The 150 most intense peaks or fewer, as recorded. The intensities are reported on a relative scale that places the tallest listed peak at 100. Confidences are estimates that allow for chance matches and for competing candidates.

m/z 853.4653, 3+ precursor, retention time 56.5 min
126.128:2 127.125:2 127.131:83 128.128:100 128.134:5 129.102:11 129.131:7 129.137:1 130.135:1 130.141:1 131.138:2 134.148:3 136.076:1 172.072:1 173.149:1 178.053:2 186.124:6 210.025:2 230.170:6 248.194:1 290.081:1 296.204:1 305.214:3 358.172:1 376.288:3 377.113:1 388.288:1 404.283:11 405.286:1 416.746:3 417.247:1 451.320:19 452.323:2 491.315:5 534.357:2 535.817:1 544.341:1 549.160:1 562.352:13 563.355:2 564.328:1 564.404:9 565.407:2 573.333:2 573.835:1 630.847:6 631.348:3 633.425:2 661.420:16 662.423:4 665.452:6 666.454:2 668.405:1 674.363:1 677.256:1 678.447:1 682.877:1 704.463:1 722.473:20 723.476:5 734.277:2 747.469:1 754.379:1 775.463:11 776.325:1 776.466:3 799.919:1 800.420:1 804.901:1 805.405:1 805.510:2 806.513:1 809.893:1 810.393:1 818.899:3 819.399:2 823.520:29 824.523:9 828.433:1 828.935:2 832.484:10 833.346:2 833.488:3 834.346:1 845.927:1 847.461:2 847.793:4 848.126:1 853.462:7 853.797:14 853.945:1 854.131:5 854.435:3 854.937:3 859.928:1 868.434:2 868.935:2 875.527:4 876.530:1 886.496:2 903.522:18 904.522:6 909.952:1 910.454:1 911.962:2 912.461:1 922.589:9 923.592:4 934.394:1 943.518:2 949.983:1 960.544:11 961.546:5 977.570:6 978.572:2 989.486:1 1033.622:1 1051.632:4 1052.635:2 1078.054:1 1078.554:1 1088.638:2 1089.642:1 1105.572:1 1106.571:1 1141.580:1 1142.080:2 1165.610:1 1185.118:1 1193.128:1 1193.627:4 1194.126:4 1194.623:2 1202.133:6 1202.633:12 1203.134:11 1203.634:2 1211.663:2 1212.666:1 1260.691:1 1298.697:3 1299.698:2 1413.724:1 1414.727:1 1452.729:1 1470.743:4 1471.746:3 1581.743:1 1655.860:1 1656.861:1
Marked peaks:
- 126.128: reporter ion
- 127.125: reporter ion
- 127.131: reporter ion
- 128.128: reporter ion
- 128.134: reporter ion
- 129.131: reporter ion
- 129.137: reporter ion
- 130.135: reporter ion
- 130.141: reporter ion
- 131.138: reporter ion
- 134.148: reporter ion
- 172.072: int NG
- 290.081: int C(cam)E
- 305.214: tag ion
- 377.113: int SC(cam)E
- 451.320: y1
- 452.323: y1 iso1
- 535.817: b9-H2O 2+
- 564.328: b10-H2O 2+
- 564.404: y2
- 565.407: y2 iso1
- 573.333: b10 2+
- 573.835: b10 2+ iso1
- 630.847: b11 2+
- 631.348: b11 2+ iso1
- 665.452: y3
- 666.454: y3 iso1
- 674.363: b12 2+
- 704.463: y4-H2O
- 722.473: y4
- 723.476: y4 iso1
- 754.379: b13 2+
- 805.510: y5-H2O
- 806.513: y5-H2O iso1
- 809.893: b14-H2O 2+
- 810.393: b14-H2O 2+ iso1
- 818.899: b14 2+
- 819.399: b14 2+ iso1
- 823.520: y5
- 824.523: y5 iso1
- 847.461: parent-H2O 3+
- 847.793: parent-NH3 3+
- 848.126: parent-NH3 3+ iso1
- 853.462: parent 3+
- 853.797: parent 3+ iso1
- 854.131: parent 3+ iso2
- 859.928: b15-NH3 2+
- 868.434: b15 2+
- 868.935: b15 2+ iso1
- 909.952: b16-H2O 2+
- 910.454: b16-H2O 2+ iso1
- 922.589: y6
- 923.592: y6 iso1
- 943.518: y12-NH3 2+
- 989.486: b18-NH3 2+
- 1033.622: y7-H2O
- 1051.632: y7
- 1052.635: y7 iso1
- 1088.638: b9
- 1089.642: b9 iso1
- 1211.663: y8
- 1212.666: y8 iso1
- 1260.691: b11
- 1298.697: y9
- 1299.698: y9 iso1
- 1413.724: y10
- 1414.727: y10 iso1
- 1452.729: y11-H2O
- 1470.743: y11
- 1471.746: y11 iso1
Top hit: VSAVNGAGK(tmtpro)GDSC(cam)EVTGTIK(tmtpro) - 99%
Mods: a TMTpro tag on K9, carbamidomethylation on C13 and a TMTpro tag on K20 | Formula: C95[13C]14H186N26[15N]4O37S | Theoretical neutral mass: 2557.3667 Da | Precursor mass error: +2.9 ppm | Matched intensity: 62% | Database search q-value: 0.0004 | Protein match: Titin (Ttn, A2ASS6) | Residues: 30117-30136 | Protein's organism: Mus musculus | Order taken from the database: V1-K9

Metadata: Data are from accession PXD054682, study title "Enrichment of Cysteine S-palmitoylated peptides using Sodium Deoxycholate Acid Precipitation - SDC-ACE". Species in the dataset: Acyrthosiphon pisum and Mus musculus. Sample conditions: material: tissue membrane protein fraction (pooled TMT mix of six tissues); tmt channels: kidney, heart, brain, liver, brown adipose tissue, white adipose tissue (2 replicates each), tissue mixture; extract: SDC-ACE enriched de-palmitoylated peptides; method: TMTpro labelling, high pH RP fractionation, Orbitrap Exploris 480, HCD; fraction: high pH fraction 05. Peptides were generated by digestion with trypsin. These are HCD spectra.